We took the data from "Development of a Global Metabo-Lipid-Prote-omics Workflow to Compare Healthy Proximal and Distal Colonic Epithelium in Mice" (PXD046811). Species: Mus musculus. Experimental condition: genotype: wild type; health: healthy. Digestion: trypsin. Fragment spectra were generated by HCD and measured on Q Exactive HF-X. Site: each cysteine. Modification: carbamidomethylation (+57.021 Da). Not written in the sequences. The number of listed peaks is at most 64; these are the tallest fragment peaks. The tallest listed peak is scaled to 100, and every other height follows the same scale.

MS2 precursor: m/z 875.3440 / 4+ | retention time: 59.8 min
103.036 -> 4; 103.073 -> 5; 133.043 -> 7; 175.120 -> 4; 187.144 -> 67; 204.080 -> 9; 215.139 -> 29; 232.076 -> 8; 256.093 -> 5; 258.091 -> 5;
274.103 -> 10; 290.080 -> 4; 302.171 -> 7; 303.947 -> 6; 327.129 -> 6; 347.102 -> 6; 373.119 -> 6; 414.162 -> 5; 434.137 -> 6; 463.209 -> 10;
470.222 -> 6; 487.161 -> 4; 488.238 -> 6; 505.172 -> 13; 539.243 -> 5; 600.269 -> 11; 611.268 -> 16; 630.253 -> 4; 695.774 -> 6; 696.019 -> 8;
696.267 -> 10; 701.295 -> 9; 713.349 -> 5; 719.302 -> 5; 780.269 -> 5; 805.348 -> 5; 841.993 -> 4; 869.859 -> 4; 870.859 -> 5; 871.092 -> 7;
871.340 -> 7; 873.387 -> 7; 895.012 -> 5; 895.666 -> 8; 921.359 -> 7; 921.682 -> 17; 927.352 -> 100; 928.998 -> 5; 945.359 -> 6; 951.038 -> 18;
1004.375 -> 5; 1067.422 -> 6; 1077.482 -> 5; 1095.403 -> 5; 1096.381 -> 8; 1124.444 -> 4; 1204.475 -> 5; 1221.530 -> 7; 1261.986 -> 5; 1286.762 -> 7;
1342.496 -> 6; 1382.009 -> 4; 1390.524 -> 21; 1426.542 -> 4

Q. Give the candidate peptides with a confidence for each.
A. TLSGECAPCDCNGNSHECLDGSGFCLHCQR
Estimated confidence: confident, 99%

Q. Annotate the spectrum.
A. 927.352 is y23+++, 187.144 is a2, 215.139 is b2, 1390.524 is y23++, 951.038 is y24+++, 611.268 is y10++, 600.269 is y4, 274.103 is internal SGE, 463.209 is y3, 701.295 is b7-H2O, 204.080 is internal CA-CO, 232.076 is internal CA, 871.340 is p-NH3++++ isotope, 871.092 is p-NH3++++, 133.043 is immonium C(cam), 1221.530 is y10, 873.387 is y6, 302.171 is b3, 434.137 is internal SGEC, 347.102 is internal GEC, 945.359 is b17++, 1067.422 is y18++, 373.119 is internal PCD, 488.238 is b5, 470.222 is b5-H2O, 258.091 is internal PC, 1261.986 is y21++, 719.302 is b7, 713.349 is y5, 1004.375 is y25+++, 1204.475 is y20++, 1095.403 is y28+++, 895.012 is y22+++, 256.093 is internal SGE-H2O, 539.243 is y8++, 805.348 is y13++, 1077.482 is y8, 175.120 is y1, 290.080 is internal EC, 869.859 is y14++, 1124.444 is y19++, 630.253 is b6-H2O, 1382.009 is y23-NH3++

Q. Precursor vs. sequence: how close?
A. +2.8 ppm, based on a calculated m/z of 875.3415.

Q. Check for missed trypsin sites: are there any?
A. Missed sites: 0.